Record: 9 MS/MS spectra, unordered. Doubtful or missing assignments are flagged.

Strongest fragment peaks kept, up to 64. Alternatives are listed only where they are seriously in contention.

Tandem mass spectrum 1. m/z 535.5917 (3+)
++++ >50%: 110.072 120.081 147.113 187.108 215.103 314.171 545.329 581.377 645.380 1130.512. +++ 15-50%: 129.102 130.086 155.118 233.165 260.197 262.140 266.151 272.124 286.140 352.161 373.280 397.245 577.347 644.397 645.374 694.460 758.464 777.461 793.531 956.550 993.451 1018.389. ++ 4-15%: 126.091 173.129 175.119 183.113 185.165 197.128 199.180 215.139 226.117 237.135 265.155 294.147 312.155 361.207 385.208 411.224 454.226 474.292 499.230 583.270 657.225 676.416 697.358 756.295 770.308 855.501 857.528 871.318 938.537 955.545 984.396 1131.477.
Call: LFDVHAW(diox)DDLVDK
Match probability: 85%
Also possible: none
Formula: C73H105N17O24; Precursor error: +0.9 ppm
Assignments:
110.07 H immonium
120.08 F immonium
129.10 y1-H2O
130.09 y1-NH3
147.11 y1
233.17 a2
262.14 y2
352.16 int DVH
361.21 y3
474.29 y4
499.23 int FDVH
993.45 y8
1130.51 y9
1131.48 b9

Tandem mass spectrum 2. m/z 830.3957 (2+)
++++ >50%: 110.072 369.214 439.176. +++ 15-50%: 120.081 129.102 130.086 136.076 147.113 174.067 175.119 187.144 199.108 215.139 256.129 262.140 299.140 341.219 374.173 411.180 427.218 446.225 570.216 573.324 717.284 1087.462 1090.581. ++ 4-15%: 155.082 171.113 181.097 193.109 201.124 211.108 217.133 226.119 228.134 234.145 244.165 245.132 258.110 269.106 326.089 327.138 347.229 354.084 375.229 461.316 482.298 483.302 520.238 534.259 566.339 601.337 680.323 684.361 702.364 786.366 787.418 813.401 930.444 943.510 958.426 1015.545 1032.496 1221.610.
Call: (fo)-C(cam)LHMFLQEPTIDK
Match probability: 80%
Also possible: none
Assignments:
110.07 H immonium
120.08 F immonium
129.10 y1-H2O
130.09 y1-NH3
147.11 y1
171.11 int PT-CO
181.10 int PT-H2O
187.14 int TI-CO
199.11 int PT
215.14 int TI
258.11 int QE
262.14 y2
269.11 int HM
411.18 a3
427.22 int PTID
439.18 b3
570.22 b4
573.32 y5
684.36 y6-H2O
702.36 y6
717.28 b5
813.40 y7-NH3
943.51 y8
958.43 b7
1087.46 b8
1090.58 y9
1221.61 y10

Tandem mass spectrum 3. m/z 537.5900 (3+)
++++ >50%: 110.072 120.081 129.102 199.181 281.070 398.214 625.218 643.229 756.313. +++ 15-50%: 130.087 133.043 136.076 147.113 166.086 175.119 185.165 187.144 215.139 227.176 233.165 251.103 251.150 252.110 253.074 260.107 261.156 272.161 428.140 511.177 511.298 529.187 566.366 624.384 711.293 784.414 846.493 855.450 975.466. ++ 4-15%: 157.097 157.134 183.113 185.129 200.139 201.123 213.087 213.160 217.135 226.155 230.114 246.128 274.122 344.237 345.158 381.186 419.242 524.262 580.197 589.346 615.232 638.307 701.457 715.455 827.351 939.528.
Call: C(pyrocam)HFTNIAC(cam)LLHNK
Match probability: 75%
Also possible: none
Assignments:
110.07 H immonium
120.08 F immonium
129.10 y1-H2O
130.09 y1-NH3
133.04 C(cam) immonium
147.11 y1
157.13 int IA-CO
185.13 int IA
199.18 int LL-CO
227.18 int LL
246.13 int C(cam)L-CO
251.15 int LH
252.11 int HN
253.07 a2
261.16 y2
274.12 int C(cam)L
281.07 b2
345.16 int IAC(cam)
381.19 y3-NH3
398.21 y3
428.14 b3
511.18 b4-H2O
511.30 y4
524.26 int C(cam)LLH
529.19 b4
615.23 a5
624.38 y5
625.22 b5-H2O
643.23 b5
756.31 b6
784.41 y6
827.35 b7
855.45 y7

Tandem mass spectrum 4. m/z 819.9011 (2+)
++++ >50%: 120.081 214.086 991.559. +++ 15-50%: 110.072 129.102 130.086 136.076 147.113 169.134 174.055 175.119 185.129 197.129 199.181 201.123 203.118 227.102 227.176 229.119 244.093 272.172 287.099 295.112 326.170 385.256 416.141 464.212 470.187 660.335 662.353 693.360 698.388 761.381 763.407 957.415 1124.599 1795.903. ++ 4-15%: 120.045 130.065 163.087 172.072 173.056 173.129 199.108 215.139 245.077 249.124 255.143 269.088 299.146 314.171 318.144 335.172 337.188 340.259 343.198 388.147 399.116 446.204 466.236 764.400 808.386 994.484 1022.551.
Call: DGNEVTFITPVEW(kyn)K
Match probability: 90%
Also possible: none
Formula: C74H111N17O25; Precursor error: -3.7 ppm
Assignments:
120.08 F immonium
129.10 y1-H2O
130.09 y1-NH3
147.11 y1
173.06 b2
269.09 b3-H2O
287.10 b3
326.17 int PVE
337.19 y2
388.15 a4
399.12 b4-NH3
416.14 b4
466.24 y3
662.35 y5
763.41 y6
1124.60 y9

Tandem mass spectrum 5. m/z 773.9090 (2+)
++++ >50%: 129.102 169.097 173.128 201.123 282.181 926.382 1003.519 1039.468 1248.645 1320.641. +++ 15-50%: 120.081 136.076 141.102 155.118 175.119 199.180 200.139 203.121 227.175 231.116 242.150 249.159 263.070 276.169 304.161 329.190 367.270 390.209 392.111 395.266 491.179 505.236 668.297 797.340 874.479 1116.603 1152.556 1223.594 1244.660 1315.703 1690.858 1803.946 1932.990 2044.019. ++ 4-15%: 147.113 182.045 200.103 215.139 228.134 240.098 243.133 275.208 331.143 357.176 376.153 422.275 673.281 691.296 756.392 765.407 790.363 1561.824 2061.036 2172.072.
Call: LLPALLEEYN(deam)NTR
Match probability: 95%
Also possible: none
Formula: C69H111N17O23; Precursor error: -0.3 ppm
Assignments:
136.08 Y immonium
175.12 y1
199.18 a2
227.18 b2
276.17 y2
282.18 int LPA
367.27 a4
390.21 y3
395.27 b4
505.24 y4
668.30 y5
797.34 y6
926.38 y7
1039.47 y8
1152.56 y9
1223.59 y10
1320.64 y11

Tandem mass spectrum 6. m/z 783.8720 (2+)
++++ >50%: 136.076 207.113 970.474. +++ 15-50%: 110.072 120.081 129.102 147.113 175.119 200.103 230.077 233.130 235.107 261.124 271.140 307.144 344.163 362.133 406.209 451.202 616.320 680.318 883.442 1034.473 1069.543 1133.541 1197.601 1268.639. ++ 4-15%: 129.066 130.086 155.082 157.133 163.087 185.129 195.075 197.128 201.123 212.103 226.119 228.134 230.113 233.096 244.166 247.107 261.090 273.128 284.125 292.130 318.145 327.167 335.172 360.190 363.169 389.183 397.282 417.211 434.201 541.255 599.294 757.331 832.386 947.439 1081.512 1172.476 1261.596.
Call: AYAGAVSN(-nh3)GIPNM(ox)FR
Match probability: 70%
Also possible: none
Assignments:
120.08 F immonium
136.08 Y immonium
175.12 y1
200.10 int AGA
207.11 a2
228.13 int GAV
235.11 b2
284.13 int VSN(-nh3)
292.13 int YAG
335.17 a4
363.17 b4
406.21 a5
434.20 b5
616.32 y5-CH4SO
680.32 y5
883.44 y8-CH4SO
947.44 y8
970.47 y9-CH4SO
1034.47 y9
1069.54 y10-CH4SO
1133.54 y10
1197.60 y12-CH4SO
1261.60 y12
1268.64 y13-CH4SO

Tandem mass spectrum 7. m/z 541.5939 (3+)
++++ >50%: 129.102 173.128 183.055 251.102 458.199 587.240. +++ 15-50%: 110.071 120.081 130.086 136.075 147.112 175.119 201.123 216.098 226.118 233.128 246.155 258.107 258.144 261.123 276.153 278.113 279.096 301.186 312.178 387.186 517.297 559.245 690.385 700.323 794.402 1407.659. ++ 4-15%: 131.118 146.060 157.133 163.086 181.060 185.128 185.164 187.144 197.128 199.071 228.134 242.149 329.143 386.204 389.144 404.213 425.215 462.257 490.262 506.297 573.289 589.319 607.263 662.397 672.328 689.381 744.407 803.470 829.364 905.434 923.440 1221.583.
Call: RDADELESW(kyn)IQEK
Match probability: 90%
Also possible: none
Formula: C68H107N19O27; Precursor error: +0.9 ppm
Assignments:
129.10 y1-H2O
130.09 y1-NH3
147.11 y1
163.09 b3-H2O^2+
258.14 y2-H2O
276.15 y2
386.20 y3-H2O
387.19 y3-NH3
404.21 y3
458.20 b4
517.30 y4
559.25 a5
587.24 b5
672.33 a6
700.32 b6
794.40 y6
829.36 b7
905.43 y7-H2O
923.44 y7

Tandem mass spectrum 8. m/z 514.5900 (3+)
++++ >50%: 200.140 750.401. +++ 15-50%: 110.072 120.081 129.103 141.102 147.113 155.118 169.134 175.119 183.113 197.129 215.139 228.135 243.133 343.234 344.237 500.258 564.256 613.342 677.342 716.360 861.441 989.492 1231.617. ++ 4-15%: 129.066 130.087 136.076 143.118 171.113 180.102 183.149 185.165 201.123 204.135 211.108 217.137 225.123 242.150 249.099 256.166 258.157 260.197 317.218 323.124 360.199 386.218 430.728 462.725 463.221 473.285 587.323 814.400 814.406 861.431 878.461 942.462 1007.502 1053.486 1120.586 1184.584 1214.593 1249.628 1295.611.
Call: NLELEQHLNQM(ox)R at M+1
Match probability: 99%
Also possible: none
Formula: C63H105N21O22S
Assignments:
110.07 H immonium
175.12 y1
200.14 a2
211.11 b2-NH3
228.14 b2
258.16 y2-CH4SO
386.22 y3-CH4SO
463.22 y7-NH3^2+
500.26 y4-CH4SO
564.26 y4
613.34 y5-CH4SO
677.34 y5
750.40 y6-CH4SO
814.40 y6
878.46 y7-CH4SO
942.46 y7
1007.50 y8-CH4SO
1053.49 y8-H2O
1120.59 y9-CH4SO
1184.58 y9
1249.63 y10-CH4SO
1295.61 y10-H2O

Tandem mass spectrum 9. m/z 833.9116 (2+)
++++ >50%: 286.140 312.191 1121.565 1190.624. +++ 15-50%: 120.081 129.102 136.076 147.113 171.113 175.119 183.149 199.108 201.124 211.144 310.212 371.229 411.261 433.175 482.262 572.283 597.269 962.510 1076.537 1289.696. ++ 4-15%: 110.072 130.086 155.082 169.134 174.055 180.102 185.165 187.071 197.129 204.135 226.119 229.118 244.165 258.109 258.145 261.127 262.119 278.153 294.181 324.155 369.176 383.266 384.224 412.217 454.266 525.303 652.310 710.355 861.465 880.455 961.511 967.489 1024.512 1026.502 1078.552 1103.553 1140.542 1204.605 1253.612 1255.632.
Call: LGDIM(ox)PGSGLLTW(diox)MK
Match probability: 85%
Also possible: none
Formula: C73H119N17O23S2; Precursor error: -1.2 ppm
Assignments:
129.10 y1-H2O
130.09 y1-NH3
147.11 y1
171.11 b2
258.15 a3
261.13 y2-NH3
278.15 y2
286.14 b3
371.23 int SGLL
412.22 int PGSGL
433.18 int GDIM(ox)
482.26 b5-CH4SO
525.30 int PGSGLL
597.27 y4
710.36 y5
880.46 y7
967.49 y8
1024.51 y9
1103.55 y10-H2O
1121.57 y10
1204.61 y11-CH4SO

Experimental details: Species listed for the study: Spodoptera frugiperda and Trichoplusia ni. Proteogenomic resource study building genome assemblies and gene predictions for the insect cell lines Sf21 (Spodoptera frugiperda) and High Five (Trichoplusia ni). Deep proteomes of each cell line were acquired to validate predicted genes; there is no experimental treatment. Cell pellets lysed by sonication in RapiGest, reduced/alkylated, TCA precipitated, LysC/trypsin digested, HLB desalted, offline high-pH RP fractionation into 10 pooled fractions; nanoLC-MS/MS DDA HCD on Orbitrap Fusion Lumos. The protease used was trypsin. Fragments with a clear isotope pattern were recalculated as singly charged ions.